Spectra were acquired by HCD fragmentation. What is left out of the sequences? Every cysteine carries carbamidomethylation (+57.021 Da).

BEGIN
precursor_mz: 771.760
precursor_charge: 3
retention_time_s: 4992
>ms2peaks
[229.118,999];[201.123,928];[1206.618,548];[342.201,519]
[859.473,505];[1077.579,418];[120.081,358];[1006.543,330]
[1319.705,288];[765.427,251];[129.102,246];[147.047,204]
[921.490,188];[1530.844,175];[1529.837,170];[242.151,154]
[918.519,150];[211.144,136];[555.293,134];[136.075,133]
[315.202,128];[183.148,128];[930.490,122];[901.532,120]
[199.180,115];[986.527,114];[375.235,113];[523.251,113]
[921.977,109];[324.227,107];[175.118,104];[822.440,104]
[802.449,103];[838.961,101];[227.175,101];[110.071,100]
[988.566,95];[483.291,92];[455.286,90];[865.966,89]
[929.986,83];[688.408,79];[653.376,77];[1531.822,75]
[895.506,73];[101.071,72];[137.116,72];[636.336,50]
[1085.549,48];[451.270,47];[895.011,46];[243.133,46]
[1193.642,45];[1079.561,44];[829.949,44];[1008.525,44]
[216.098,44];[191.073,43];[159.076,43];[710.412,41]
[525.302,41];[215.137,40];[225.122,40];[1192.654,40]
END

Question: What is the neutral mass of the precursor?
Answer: M = (m/z − 1.00728) × 3 = 2312.258 Da.

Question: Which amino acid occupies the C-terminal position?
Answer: Asparagine, N.

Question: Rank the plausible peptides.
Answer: DIILQSNPLLEAFGNAKTVRN
Reliability: firm, 99%
Next best: none close

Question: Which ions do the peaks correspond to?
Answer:
b(2)	229.118
a(2)	201.123
y(11)	1206.618
b(3)	342.201
y(8)	859.473
y(10)	1077.579
imm. F	120.081
y(9)	1006.543
y(12)	1319.705
y(14)(2+)	765.427
y(14)+i	1530.844
y(14)	1529.837
int(LQ)	242.151
int(PL)	211.144
int(PL-CO)	183.148
y(17)(2+)+i	930.490
int(II-CO)	199.180
y(18)(2+)	986.527
int(PLL)	324.227
y(15)(2+)	822.440
y(7)	802.449
int(II)	227.175
b(4)	455.286
y(16)(2+)	865.966
y(17)(2+)	929.986
y(6)	688.408
imm. Q	101.071
int(LE)	243.133
int(QS)	216.098
int(LE-CO)	215.137
int(LE-H2O)	225.122